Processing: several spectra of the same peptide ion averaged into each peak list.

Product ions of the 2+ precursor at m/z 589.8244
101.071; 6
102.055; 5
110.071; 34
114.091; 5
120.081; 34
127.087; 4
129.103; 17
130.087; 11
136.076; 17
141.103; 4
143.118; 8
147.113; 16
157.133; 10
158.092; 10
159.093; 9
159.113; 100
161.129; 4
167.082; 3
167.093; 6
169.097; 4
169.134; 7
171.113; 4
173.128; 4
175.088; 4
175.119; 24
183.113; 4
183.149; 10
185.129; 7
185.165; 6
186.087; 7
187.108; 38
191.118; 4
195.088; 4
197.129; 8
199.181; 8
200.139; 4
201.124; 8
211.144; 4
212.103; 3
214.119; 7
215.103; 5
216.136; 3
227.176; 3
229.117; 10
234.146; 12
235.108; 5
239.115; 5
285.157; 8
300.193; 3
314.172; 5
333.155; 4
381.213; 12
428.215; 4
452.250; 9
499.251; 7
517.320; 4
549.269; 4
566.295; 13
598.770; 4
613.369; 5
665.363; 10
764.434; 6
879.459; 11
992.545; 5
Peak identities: 147.113 [y1+], 234.146 [y2+], 381.213 [y3+], 452.250 [y4+], 566.295 [y5+], 665.363 [y6+], 764.434 [y7+], 879.459 [y8+], 992.545 [y9+], 187.108 [b2+], 300.193 [b3+], 129.103 [y1-H2O+], 130.087 [y1-NH3+], 216.136 [y2-H2O+], 549.269 [y5-NH3+], 169.097 [b2-H2O+], 159.113 [a2+], 158.092 [NA-CO internal], 186.087 [NA internal], 201.124 [LD-CO internal], 214.119 [VN internal], 215.103 [DV internal], 229.117 [LD internal], 235.108 [FS internal], 285.157 [VNA internal], 314.172 [DVV internal], 333.155 [NAF internal], 428.215 [DVVN internal], 120.081 [imm. F]
Call: SVLDVVNAFSK
Reliability: firm, 99%
Monoisotopic mass: 1177.6343 Da
Cleavages seen: 9 of 10
Protein match: UDP-glucose 4-epimerase (galE, P09147)

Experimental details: The sample originates from Escherichia coli. Fragmentation = HCD.